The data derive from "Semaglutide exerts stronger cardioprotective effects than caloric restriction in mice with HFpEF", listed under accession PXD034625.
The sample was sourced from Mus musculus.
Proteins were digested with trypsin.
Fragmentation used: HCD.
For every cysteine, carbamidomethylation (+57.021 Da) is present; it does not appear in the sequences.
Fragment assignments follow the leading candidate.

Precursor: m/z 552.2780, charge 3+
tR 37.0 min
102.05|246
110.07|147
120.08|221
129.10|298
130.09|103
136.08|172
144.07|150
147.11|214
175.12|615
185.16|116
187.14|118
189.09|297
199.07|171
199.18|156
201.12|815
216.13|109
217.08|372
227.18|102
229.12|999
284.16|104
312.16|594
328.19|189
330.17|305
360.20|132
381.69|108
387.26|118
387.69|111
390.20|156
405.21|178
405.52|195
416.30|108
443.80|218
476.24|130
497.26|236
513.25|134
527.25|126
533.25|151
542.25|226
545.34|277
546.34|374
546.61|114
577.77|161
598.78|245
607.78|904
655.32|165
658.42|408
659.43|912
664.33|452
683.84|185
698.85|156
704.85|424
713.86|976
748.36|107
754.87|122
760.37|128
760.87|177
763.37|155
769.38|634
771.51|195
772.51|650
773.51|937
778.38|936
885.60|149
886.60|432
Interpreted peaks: 229.12 b2, 713.86 y13++, 778.38 y14++, 607.78 y11++, 201.12 a2, 769.38 y14-H2O++, 175.12 y1, 664.33 y12++, 704.85 y13-H2O++, 102.05 E immonium, 598.78 y11-H2O++, 497.26 y4, 328.19 b3, 655.32 y12-H2O++, 110.07 H immonium, 360.20 y3, 476.24 y13+++, 546.61 parent-NH3+++, 284.16 int(PVS)
Likeliest peptide: VEVLPVSLPGEHGQR plus a calcium ion in place of two protons (+37.947 Da), site not determined
Confidence: good, 90%
Lower-ranked matches: none in contention
From protein: Fibronectin (Fn1, P11276)
Protein positions: 938-952
Species: Mus musculus
Precursor neutral mass: 1653.812 Da